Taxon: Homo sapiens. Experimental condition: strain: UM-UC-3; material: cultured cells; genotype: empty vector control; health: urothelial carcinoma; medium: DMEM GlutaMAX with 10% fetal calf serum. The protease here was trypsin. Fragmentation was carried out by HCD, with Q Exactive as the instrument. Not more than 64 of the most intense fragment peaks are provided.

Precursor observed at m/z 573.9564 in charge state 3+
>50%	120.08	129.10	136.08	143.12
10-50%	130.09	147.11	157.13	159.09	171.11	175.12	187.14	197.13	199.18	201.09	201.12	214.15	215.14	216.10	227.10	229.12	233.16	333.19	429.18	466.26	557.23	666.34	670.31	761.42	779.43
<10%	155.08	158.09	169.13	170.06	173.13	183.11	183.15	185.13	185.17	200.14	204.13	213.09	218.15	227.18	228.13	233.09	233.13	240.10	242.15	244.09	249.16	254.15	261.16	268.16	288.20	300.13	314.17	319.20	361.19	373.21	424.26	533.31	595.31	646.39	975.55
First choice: (cam)-NQEQLAAELAEFTAK (medium)
Peaks accounted for: 120.08 -> immonium F, 129.10 -> y1-H2O, 130.09 -> y1-NH3, 147.11 -> y1, 200.14 -> y2-H2O, 201.12 -> y2-NH3, 218.15 -> y2, 300.13 -> b2, 314.17 -> int. AEL, 319.20 -> y3, 429.18 -> b3, 466.26 -> y4, 557.23 -> b4, 595.31 -> y5, 666.34 -> y6, 670.31 -> b5, 761.42 -> y7-H2O, 779.43 -> y7